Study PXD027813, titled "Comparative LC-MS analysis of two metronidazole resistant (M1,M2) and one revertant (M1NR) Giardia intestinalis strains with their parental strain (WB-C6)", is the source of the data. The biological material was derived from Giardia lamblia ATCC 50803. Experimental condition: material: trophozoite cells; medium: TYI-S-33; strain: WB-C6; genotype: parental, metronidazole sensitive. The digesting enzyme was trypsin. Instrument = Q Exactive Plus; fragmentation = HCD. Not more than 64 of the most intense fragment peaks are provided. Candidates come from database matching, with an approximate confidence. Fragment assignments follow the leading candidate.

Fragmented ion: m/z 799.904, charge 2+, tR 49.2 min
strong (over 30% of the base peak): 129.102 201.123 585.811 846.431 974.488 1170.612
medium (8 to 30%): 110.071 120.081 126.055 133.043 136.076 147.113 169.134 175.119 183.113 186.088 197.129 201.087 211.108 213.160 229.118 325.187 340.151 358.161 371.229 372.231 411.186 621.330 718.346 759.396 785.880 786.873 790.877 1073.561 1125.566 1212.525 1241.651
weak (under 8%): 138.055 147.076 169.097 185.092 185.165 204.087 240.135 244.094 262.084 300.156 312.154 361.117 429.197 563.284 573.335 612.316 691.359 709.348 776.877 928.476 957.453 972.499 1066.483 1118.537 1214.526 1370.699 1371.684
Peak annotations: 169.097 internal AP | 169.134 internal PV-CO | 175.119 y1+ | 197.129 internal PV | 201.087 internal EA | 201.123 a2+ | 211.108 b2-H2O+ | 229.118 b2+ | 300.156 internal VEA | 325.187 internal PVQ | 340.151 b3-H2O+ | 358.161 b3+ | 411.186 b4-H2O+ | 429.197 b4+ | 573.335 y5+ | 585.811 y11++ | 612.316 y12-H2O++ | 621.330 y12++ | 759.396 y7+ | 846.431 y8+ | 957.453 y9-NH3+ | 974.488 y9+ | 1073.561 y10+ | 1170.612 y11+ | 1241.651 y12+ | 1370.699 y13+
Possible identities:
* EVEAPVQSGEAEVVR [99%]
Molecular formula: C67H111N19O26
Backbone bonds with an ion: 9 of 14
From protein: Uncharacterized protein (GL50803_0013196, D3KGC7)
Position in protein: 455-469
Neutral mass: 1597.793 Da
Residues the ladder does not order: E1-V2, G9-E10, A11-V14